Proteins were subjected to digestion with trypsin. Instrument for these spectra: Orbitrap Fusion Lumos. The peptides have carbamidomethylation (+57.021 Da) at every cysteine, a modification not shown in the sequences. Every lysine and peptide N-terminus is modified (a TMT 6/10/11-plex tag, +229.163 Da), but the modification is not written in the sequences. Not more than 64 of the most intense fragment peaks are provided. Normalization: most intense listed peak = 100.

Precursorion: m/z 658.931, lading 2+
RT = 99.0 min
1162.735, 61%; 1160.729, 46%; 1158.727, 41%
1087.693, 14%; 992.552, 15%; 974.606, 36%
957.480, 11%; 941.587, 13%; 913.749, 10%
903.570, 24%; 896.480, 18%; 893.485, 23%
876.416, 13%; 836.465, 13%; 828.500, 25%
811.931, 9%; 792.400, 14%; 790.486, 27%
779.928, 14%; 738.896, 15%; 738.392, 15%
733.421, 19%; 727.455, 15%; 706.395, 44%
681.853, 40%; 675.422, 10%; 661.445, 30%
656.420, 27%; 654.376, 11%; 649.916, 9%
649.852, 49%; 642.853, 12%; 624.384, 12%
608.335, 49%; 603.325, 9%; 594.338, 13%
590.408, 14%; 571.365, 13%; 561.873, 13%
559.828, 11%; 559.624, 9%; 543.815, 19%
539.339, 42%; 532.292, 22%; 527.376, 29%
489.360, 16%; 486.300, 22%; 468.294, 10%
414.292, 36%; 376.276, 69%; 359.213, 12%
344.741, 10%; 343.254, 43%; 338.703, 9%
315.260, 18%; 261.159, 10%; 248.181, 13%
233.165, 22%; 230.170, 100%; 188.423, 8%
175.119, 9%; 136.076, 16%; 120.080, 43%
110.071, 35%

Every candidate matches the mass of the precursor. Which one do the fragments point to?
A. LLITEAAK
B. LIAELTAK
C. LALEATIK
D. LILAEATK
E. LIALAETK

Answer: C

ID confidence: 99%
Ions assigned: 376.276 y1+; 489.360 y2+; 590.408 y3+; 661.445 y4+; 790.486 y5+; 903.570 y6+; 974.606 y7+; 343.254 b1+; 414.292 b2+; 527.376 b3+; 656.420 b4+; 727.455 b5+; 828.500 b6+; 941.587 b7+; 315.260 a1+; 230.170 intact tag